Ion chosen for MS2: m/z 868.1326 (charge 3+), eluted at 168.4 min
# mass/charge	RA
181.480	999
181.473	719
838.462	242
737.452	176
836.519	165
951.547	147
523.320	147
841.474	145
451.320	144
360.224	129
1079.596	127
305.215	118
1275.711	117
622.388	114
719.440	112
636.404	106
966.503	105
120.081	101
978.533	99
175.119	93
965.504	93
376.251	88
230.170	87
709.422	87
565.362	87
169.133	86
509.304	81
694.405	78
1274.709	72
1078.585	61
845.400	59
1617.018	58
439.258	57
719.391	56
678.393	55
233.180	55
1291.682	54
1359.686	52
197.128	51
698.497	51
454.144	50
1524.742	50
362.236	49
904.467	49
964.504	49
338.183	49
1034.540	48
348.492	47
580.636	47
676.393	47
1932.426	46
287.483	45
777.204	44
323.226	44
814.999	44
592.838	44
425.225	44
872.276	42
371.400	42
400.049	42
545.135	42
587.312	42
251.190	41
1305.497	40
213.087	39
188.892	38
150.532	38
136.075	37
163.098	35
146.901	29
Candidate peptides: {"[+304.2071]-GFLSELQEM[+15.9949]LGVHFENK[+304.2071]": "99%"}
PTMs: a TMTpro tag on the N-terminus, oxidation on M9 and a TMTpro tag on K17
Calculated mass: 2601.3758 Da
Error: +0.1 ppm
Protein match: NIF3-like protein 1 (Nif3l1, Q9EQ80)
Position in protein: 344-360
Taxon: Mus musculus
Neutral mass: 2601.376 Da
Stretches of unproven order: E8-V12
Fragment annotation:
b5: 838.462
b6: 951.547
y4: 841.474
y1: 451.320
b7: 1079.596
whole tag: 305.215
b3: 622.388
F immonium: 120.081
y5: 978.533
b4: 709.422
y2: 565.362
b2: 509.304
y3: 694.405
b9-CH4SO: 1291.682
b1: 362.236
y3-H2O: 676.393

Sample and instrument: Organisms in this study: Homo sapiens and Mus musculus. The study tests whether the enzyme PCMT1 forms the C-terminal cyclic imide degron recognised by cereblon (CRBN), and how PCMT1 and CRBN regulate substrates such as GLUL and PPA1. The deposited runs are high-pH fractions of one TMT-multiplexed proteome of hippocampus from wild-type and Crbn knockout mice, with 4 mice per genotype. Experimental condition: run type: fraction series; material: hippocampus; tmt channels: wild type and Crbn knockout mice (4 each); fraction: 10. Cleaved with trypsin. Mass spectrometer: Orbitrap Eclipse. Fragmentation method: HCD.